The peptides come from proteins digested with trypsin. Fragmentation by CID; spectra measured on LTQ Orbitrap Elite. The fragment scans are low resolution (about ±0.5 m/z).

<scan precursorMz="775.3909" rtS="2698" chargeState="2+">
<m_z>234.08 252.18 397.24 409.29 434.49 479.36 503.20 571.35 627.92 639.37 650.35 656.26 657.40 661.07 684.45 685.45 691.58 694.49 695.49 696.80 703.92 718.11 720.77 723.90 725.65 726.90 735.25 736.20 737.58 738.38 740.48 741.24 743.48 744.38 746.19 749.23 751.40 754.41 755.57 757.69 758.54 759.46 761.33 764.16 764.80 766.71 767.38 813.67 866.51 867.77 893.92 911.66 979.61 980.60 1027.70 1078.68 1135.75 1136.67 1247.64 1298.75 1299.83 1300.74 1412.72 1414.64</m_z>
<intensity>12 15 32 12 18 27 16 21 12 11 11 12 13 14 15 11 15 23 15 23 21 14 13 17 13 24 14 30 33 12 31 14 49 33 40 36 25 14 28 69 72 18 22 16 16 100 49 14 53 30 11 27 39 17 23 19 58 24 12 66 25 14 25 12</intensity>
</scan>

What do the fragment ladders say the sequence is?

For precursor m/z 775.3909 and charge 2+: neutral mass 1548.767 Da.

Beginning at water plus a proton (19.018), read the y ions from the C-terminus:
y 650.35: +631.33 = an unassigned stretch
y 737.58: +87.23 = S
y 866.51: +128.93 = E
y 979.61: +113.10 = L/I
y 1078.68: +99.07 = V
y 1135.75: +57.07 = G
y 1298.75: +163.00 = Y
y 1412.72: +113.97 = N
Subtract the last y ion from the whole peptide (MH+): 137.05 = H

b series, N-terminal residue first, counted from a proton (1.007):
b2 252.18: +251.17 = perhaps H + N (order unknown)
b 571.35: +319.17 = perhaps R + Y (order unknown)
b 684.45: +113.10 = L/I
b 1247.64: +563.19 = an unassigned stretch
MH+ less water exceeds the last b ion by 284.12, corresponding to perhaps F + H, or H + M(+15.99), or K/Q + R (order unknown)

From b 1247.64, y 650.35 and the neutral mass: 347.21 = an unassigned stretch

The steps fix HNYGVLES[gap 347.21][gap 284.12], where a mass stands for residues that they leave open. Read L as L or I.

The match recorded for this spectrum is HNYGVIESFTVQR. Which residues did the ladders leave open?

Gap 347.21 -> FTV (347.185)
Gap 284.12 -> QR (284.160)
Whole peptide: calculated 1548.768 Da, measured 1548.767.

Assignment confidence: 99%
Fragment ions: 234.08 -> b2-H2O+ | 252.18 -> b2+ | 397.24 -> b3-H2O+ | 571.35 -> b5+ | 650.35 -> y5+ | 684.45 -> b6+ | 737.58 -> y6+ | 766.71 -> prec-H2O++ | 866.51 -> y7+ | 979.61 -> y8+ | 980.60 -> y8+ isotope | 1078.68 -> y9+ | 1135.75 -> y10+ | 1136.67 -> y10+ isotope | 1247.64 -> b11+ | 1298.75 -> y11+ | 1299.83 -> y11+ isotope | 1412.72 -> y12+